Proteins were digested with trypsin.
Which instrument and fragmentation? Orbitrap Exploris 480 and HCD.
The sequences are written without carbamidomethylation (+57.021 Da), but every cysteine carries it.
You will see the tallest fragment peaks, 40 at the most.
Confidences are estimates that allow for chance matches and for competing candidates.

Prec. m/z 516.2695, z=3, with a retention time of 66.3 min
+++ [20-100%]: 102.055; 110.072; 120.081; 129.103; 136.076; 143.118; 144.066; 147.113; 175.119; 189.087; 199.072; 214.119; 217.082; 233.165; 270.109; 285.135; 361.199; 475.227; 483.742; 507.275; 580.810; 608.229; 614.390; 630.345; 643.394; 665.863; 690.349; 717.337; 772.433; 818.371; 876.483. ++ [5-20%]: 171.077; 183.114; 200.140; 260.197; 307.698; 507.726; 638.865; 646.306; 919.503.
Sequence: DTAVFHFDPEKLK - 99%
PTMs: none
Chemical formula: C72H107N17O21
Bonds covered: 8 of 12
Observed mass: 1545.787 Da
Peak labels: 129.10 y(1)-H2O | 189.09 a(2) | 665.86 y(11)++ | 120.08 F immonium | 110.07 H immonium | 614.39 y(5) | 507.28 y(8)++ | 630.35 y(10)++ | 217.08 b(2) | 876.48 y(7) | 580.81 y(9)++ | 199.07 b(2)-H2O | 102.06 E immonium | 147.11 y(1) | 270.11 b(3)-H2O | 285.14 int(FH) | 260.20 y(2) | 307.70 y(5)++